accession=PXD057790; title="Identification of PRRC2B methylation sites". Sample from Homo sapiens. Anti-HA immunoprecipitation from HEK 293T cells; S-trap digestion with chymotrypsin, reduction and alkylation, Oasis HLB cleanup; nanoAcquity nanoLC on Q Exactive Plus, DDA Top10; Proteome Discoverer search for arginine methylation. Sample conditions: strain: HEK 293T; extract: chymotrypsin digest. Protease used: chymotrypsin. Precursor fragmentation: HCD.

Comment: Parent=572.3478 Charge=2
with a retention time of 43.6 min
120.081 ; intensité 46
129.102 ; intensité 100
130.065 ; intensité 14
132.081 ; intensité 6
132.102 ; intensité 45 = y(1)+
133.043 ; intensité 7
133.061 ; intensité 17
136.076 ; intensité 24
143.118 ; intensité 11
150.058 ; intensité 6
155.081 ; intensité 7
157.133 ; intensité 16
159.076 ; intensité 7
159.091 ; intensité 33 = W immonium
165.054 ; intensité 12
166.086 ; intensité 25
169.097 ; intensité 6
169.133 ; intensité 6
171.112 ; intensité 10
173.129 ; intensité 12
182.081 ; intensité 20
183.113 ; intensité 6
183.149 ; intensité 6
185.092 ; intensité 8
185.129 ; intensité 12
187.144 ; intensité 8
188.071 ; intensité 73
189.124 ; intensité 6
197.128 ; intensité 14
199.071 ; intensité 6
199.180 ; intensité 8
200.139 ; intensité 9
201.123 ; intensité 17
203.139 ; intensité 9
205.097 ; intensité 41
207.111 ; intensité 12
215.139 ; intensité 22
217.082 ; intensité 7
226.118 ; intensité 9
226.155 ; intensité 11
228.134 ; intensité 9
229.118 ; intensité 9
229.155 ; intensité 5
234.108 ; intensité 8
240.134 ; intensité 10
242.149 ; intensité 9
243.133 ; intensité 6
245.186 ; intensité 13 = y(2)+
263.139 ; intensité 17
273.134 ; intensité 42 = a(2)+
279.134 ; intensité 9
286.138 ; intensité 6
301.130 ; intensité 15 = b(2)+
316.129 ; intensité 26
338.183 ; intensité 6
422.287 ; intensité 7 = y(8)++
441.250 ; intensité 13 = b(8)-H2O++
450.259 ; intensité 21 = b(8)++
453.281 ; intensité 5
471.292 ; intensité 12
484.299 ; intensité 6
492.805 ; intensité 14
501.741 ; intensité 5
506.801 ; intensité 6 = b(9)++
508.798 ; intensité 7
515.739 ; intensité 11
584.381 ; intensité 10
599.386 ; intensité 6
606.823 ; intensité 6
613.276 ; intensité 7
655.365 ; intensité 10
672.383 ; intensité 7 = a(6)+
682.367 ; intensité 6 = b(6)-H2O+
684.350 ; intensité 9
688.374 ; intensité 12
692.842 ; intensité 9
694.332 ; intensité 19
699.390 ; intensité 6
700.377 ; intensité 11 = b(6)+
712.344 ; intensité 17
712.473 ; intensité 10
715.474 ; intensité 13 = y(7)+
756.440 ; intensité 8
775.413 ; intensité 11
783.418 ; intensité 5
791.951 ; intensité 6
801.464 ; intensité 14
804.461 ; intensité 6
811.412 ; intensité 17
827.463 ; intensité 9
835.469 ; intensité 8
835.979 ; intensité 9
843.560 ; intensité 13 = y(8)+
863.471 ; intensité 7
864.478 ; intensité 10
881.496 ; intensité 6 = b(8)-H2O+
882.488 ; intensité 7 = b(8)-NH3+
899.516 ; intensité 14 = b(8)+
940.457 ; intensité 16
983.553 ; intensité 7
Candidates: {"NWKGTIKAIL": 0.95}
Mods: none
Formula: C54H90N14O13
Mass error: -0.1 ppm
Matched intensity: 20%
Bonds covered: 5 of 9
Source protein: Cell growth-regulating nucleolar protein (LYAR, Q9NX58)
Protein positions: 310-319
Observed mass: 1142.681 Da
Order taken from the database: N1-W2, G4-I6, K7-A8